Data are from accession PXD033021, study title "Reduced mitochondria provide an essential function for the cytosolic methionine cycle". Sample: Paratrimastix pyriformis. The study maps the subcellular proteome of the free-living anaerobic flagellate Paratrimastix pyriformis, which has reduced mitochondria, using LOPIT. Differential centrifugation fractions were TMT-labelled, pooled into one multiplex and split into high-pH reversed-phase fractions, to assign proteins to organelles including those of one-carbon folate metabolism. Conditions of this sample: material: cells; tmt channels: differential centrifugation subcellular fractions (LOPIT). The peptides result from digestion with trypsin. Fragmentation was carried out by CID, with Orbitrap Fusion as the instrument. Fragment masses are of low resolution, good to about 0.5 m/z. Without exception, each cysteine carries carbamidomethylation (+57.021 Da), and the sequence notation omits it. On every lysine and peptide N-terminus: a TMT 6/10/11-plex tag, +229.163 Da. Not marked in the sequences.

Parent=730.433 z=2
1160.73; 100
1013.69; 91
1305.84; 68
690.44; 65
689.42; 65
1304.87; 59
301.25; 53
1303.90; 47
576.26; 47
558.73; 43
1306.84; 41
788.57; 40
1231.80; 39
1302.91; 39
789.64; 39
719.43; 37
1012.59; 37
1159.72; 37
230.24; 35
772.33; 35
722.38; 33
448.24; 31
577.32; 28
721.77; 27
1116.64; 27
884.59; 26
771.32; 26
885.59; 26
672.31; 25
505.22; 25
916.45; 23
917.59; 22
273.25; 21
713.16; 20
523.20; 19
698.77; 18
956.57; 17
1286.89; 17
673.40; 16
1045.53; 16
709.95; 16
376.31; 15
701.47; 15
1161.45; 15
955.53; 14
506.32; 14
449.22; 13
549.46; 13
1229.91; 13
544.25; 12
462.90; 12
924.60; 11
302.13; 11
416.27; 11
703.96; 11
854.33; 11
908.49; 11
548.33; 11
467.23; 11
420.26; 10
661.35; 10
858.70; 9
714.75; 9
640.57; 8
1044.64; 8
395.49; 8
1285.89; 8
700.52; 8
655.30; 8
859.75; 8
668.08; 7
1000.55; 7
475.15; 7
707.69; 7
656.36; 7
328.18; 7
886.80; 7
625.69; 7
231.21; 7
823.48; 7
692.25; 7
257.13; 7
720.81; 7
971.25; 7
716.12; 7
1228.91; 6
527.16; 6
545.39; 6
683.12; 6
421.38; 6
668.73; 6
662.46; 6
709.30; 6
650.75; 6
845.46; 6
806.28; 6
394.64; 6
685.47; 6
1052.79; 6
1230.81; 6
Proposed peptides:
* AFGAIVQQALGR (99%)
Formula: C63[13C]4H111N18[15N]O17
Theoretical neutral mass: 1458.8510 Da
Organism: Paratrimastix pyriformis
Observed mass: 1458.851 Da
Labelled peaks: 416.27 -> y4, 544.25 -> y5 +Q, 672.31 -> y6 +Q, 771.32 -> y7 +V, 884.59 -> y8 +I, 955.53 -> y9 +A, 1012.59 -> y10 +G, 1159.72 -> y11 +F, 301.25 -> b1 +A, 448.24 -> b2 +F, 505.22 -> b3 +G, 576.26 -> b4 +A, 689.42 -> b5 +I, 788.57 -> b6 +V, 916.45 -> b7 +Q, 1044.64 -> b8 +Q, 1285.89 -> b11 +ALG, 328.18 -> y3-NH3, 655.30 -> y6-NH3, 273.25 -> a1, 420.26 -> a2, 548.33 -> a4, 661.35 -> a5, 722.38 -> precursor-NH3++